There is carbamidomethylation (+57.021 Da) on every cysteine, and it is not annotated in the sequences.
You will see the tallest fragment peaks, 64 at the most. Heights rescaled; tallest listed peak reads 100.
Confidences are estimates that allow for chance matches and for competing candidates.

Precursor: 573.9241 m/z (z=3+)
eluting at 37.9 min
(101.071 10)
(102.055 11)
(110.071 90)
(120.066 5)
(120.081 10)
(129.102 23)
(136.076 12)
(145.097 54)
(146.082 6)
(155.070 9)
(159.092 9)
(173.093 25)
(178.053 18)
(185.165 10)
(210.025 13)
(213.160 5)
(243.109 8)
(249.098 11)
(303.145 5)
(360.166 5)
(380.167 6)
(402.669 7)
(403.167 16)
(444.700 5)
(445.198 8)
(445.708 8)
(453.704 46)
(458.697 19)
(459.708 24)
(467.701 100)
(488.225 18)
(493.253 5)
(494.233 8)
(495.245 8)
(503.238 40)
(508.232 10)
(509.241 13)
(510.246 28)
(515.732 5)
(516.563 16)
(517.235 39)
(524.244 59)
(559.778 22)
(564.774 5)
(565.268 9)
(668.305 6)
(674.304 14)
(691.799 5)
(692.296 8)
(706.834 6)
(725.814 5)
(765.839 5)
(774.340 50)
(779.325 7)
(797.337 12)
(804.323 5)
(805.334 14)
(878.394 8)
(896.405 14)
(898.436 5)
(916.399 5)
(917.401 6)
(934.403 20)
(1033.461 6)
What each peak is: 101.07 imm(Q), 110.07 imm(H), 120.08 imm(F), 145.10 a(2)+, 159.09 imm(W), 173.09 b(2)+, 303.15 y(2)+, 360.17 y(3)+, 488.23 y(5)+, 516.56 y(14)+++, 668.31 y(12)++, 674.30 y(6)+, 725.81 y(13)++, 774.34 y(14)++
Peptide candidates:
1. TAPDKGQCSTWGAGHF (90%)
PTMs: only the fixed ones | Monoisotopic mass: 1718.7471 Da | Mass error: +2.0 ppm | Share of listed intensity explained: 30% | Bond coverage: 7 of 15 | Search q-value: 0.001 | Precursor neutral mass: 1718.750 Da | Order taken from the database: T1-A2, K5-T10, G12-A13, H15-F16

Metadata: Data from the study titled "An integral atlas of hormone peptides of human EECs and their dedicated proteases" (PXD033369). Sampled organism(s): Homo sapiens. Lysates: urea lysis, methanol/chloroform peptide extraction; supernatants acidified. Reduction/alkylation, Oasis HLB SPE. Nano-LC C18 (Poroshell 50 cm), 95 min gradient, Orbitrap Exploris 480 DDA, stepped HCD. Experimental condition: genotype: wild type. The spectra come from peptides that were not subjected to protease digestion. MS/MS acquired on Orbitrap Exploris 480.